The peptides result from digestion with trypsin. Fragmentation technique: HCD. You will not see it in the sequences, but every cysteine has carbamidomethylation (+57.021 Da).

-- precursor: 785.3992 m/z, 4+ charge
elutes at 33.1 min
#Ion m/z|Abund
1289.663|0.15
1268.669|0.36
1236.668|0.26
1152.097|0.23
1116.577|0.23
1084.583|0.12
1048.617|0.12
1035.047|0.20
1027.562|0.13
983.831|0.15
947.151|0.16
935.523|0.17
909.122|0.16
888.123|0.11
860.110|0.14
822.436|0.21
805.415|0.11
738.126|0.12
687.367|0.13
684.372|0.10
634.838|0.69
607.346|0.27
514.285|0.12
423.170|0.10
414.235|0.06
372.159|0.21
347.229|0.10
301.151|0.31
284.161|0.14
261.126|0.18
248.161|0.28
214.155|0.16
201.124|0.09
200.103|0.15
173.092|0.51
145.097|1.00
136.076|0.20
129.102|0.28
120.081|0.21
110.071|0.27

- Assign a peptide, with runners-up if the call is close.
  TAQIM[+15.9949]FQAYGDKQGPLHGMLINTPYVTK (prob. 99%)

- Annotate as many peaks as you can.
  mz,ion
110.07,imm(H)
120.08,imm(F)
129.10,y1-18
136.08,imm(Y)
145.10,a2
173.09,b2
200.10,internal-AQ
201.12,internal-VT
248.16,y2
261.13,internal-IM[+15.9949]
301.15,b3
347.23,y3
414.24,b4
423.17,internal-M[+15.9949]FQ
607.35,y5
687.37,y12(2+)
805.42,y7-17
822.44,y7
860.11,y23(3+)
909.12,y24(3+)
935.52,y8
1035.05,y19(2+)
1116.58,y20(2+)
1152.10,y21(2+)
1236.67,y11
1289.66,y23(2+)